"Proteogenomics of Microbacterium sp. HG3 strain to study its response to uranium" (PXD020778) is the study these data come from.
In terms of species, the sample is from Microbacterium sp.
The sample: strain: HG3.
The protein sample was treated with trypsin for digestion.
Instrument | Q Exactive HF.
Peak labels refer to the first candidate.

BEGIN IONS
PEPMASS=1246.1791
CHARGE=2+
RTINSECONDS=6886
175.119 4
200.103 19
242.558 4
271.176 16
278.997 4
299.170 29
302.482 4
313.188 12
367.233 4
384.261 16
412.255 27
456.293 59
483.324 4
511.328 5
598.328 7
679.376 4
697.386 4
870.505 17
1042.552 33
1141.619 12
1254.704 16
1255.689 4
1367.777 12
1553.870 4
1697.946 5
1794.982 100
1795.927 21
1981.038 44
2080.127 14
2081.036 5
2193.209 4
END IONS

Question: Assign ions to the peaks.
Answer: 175.119 y1 +R; 456.293 y4 +PAI; 870.505 y8; 1042.552 y10 +GD; 1141.619 y11 +V; 1254.704 y12 +L; 1367.777 y13 +L; 1553.870 y14 +W; 1794.982 y17 +PGS; 1981.038 y19 +GE; 2080.127 y20 +V; 2193.209 y21 +L; 200.103 b3 +GAA; 299.170 b4 +V; 412.255 b5 +L; 511.328 b6 +V; 697.386 b8 +GE; 271.176 y2-NH3; 679.376 b8-H2O; 384.261 a5

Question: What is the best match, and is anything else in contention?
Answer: {"GAAVLVGEPGSWLLVGDETAIPAIR": "confident"}

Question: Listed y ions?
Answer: y1, y4, y8, y10, y11, y12, y13, y14, y17, y19, y20 and y21.